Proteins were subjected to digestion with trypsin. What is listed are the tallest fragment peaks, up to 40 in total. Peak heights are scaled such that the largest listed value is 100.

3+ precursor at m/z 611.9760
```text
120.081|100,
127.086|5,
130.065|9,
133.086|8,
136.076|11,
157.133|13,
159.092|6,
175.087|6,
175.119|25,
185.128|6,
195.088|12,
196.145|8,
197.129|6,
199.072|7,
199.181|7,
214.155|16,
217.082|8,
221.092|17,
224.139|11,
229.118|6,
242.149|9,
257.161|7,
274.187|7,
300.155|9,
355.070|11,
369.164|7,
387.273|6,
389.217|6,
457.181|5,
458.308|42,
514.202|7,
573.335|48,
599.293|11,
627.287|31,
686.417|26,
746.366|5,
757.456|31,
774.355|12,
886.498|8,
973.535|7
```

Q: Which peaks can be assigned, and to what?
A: y1 175.119 | y2 274.187 | y3 387.273 | y4 458.308 | y5 573.335 | y6 686.417 | y7 757.456 | y8 886.498 | y9 973.535 | b2 195.088 | b4 457.181 | b5 514.202 | b6 627.287 | b7 774.355 | y2-NH3 257.161 | a6 599.293 | a7 746.366 | AI-CO internal 157.133 | AI internal 185.128 | SE-H2O internal 199.072 | SE internal 217.082 | ID internal 229.118 | AID internal 300.155 | imm. F 120.081

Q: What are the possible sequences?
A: {"GHFDGLFSSEAIDAIVR": "99%"}

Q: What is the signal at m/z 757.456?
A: The identity of the m/z 757.456 peak is y7: the last 7 residues (AIDAIVR), charge 1+.

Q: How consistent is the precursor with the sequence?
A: The m/z should be 611.9758 in theory, so the error is +0.2 ppm.

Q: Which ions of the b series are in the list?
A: b2, b4, b5, b6 and b7.